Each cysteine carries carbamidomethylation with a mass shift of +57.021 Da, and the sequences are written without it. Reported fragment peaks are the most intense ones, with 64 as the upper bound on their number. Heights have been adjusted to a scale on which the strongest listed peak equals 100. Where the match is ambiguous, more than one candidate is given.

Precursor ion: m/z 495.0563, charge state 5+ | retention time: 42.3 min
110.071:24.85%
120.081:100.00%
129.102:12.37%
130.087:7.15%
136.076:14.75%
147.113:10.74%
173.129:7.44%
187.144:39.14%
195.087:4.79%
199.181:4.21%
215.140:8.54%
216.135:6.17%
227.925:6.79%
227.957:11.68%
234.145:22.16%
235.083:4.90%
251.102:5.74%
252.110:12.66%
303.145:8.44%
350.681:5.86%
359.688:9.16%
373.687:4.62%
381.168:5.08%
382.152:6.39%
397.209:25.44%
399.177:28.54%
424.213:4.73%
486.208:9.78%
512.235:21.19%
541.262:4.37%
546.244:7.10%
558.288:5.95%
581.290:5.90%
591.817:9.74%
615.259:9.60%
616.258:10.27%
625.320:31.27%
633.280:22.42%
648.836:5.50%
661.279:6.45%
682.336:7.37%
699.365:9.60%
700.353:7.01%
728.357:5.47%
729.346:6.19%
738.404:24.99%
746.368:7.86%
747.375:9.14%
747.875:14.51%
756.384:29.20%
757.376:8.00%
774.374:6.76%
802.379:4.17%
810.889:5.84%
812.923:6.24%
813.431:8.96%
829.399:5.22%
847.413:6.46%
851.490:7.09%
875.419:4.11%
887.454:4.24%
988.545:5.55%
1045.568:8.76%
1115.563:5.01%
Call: FNHFSLTLNTNHGHILLDYSK
Assignment confidence: very strong
Alternative assignments: n/a
Mods: none; Chemical formula: C113H167N31O32; Intensity explained: 82%; Bonds covered: 18 of 20; Protein: Glucose-6-phosphate isomerase (Gpi, A0AAX6RH59); Protein positions: 37-57; Species: Heterocephalus glaber; Precursor neutral mass: 2470.245 Da
Assignments: 110.071 [imm H] | 120.081 [imm F] | 129.102 [y1-H2O] | 130.087 [y1-NH3] | 136.076 [imm Y] | 147.113 [y1] | 187.144 [internal-LT-CO] | 195.087 [internal-HG] | 215.140 [internal-LT] | 216.135 [y2-H2O] | 234.145 [y2] | 251.102 [internal-YS] | 252.110 [internal-NH] | 373.687 [b6++] | 381.168 [b3-H2O] | 382.152 [b3-NH3] | 397.209 [y3] | 399.177 [b3] | 424.213 [b7++] | 486.208 [internal-NHFS] | 512.235 [y4] | 546.244 [b4] | 591.817 [y10++] | 616.258 [b5-NH3] | 625.320 [y5] | 633.280 [b5] | 648.836 [y11++] | 699.365 [y12++] | 728.357 [b6-H2O] | 729.346 [b6-NH3] | 738.404 [y6] | 746.368 [b6] | 747.375 [y13-H2O++] | 747.875 [y13-NH3++] | 756.384 [y13++] | 802.379 [b14-NH3++] | 810.889 [b14++] | 812.923 [y14++] | 813.431 [y14++ 13C] | 829.399 [b7-H2O] | 847.413 [b7] | 851.490 [y7] | 988.545 [y8] | 1045.568 [y9]

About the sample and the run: Species in the dataset: Mus musculus and Heterocephalus glaber. Experimental condition: extract: in-gel tryptic digest. Proteins were digested with trypsin. The fragmentation method was HCD, and the measurements were made on Orbitrap Exploris 480.